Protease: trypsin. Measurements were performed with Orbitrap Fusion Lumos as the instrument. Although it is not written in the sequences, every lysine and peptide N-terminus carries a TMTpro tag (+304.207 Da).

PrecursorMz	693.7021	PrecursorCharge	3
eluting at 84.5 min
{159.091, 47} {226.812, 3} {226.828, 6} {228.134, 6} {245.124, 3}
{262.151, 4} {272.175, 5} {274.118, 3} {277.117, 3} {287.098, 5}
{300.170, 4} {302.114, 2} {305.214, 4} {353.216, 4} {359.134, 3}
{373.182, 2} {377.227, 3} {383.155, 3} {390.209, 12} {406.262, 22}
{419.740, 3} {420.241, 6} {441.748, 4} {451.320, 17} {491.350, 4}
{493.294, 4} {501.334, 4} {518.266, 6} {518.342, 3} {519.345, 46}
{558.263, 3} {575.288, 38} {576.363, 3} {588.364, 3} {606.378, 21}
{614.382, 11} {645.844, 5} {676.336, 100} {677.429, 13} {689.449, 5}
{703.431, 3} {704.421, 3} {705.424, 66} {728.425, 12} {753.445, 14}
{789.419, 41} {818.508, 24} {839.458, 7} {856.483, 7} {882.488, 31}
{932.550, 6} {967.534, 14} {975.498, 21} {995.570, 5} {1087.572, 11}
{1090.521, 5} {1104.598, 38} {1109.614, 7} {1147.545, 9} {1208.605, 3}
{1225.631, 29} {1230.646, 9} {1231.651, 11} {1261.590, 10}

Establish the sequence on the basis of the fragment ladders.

The neutral mass calculated from the precursor m/z 693.7021 and charge 3+ is 2078.084 Da.

y ions read from the C-terminal end; the starting point is water plus a proton (19.018):
y2 262.151: +243.133 = a gap that could be R + S
y 390.209: +128.058 = a gap that could be Q, or A + G
y 518.266: +128.057 = Q
y 575.288: +57.022 = G
y 676.336: +101.048 = T
y 789.419: +113.083 = L/I
y 975.498: +186.079 = W
y 1090.521: +115.023 = D
y 1147.545: +57.024 = G
y 1261.590: +114.045 = N
From the last y ion to the intact peptide (MH+): 817.50 = an open gap

b ions in order from the N-terminus, measured from a proton (1.007):
b1 406.262: +405.255 = T with the terminal +304.21
b2 519.345: +113.083 = L/I
b3 705.424: +186.079 = W
b4 818.508: +113.084 = L/I
b5 932.550: +114.042 = N
b7 1104.598: +172.048 = a gap that could be D + G

Sequence with mass gaps: TLWLNGDWLTGQ[128.058 Da][243.133 Da]. Leu and Ile weigh the same, so both are written L.

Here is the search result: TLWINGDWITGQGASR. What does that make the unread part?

Gap 128.058 -> GA (128.059)
Gap 243.133 -> SR (243.133)
Total: 2078.087 Da calculated, 2078.084 Da from the precursor.

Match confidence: 0.99
Fragment assignments:
676.336 y7
705.424 b3
159.091 immonium W
519.345 b2
789.419 y8
1104.598 b7
575.288 y6
818.508 b4
406.262 b1
975.498 y9
677.429 a3
390.209 y4
1087.572 b7-NH3
1261.590 y12
1147.545 y11
518.266 y5
932.550 b5
228.134 int(IN)
272.175 int(LW-CO)
287.098 int(NGD)
1090.521 y10
501.334 b2-H2O
305.214 intact tag
491.350 a2
262.151 y2
300.170 int(LW)
558.263 y6-NH3
274.118 int(DW-CO)
359.134 int(GDW)
245.124 y2-NH3
373.182 y4-NH3
302.114 int(DW)
Apparently also in the isolation window: TSLFELNIQNYK (3+, m/z 693.40): y1 451.320, b2 493.294, b3 606.378, y2 614.382, y3 728.425, b4 753.445, y4 856.483, b5 882.488, b6 995.570, b7 1109.614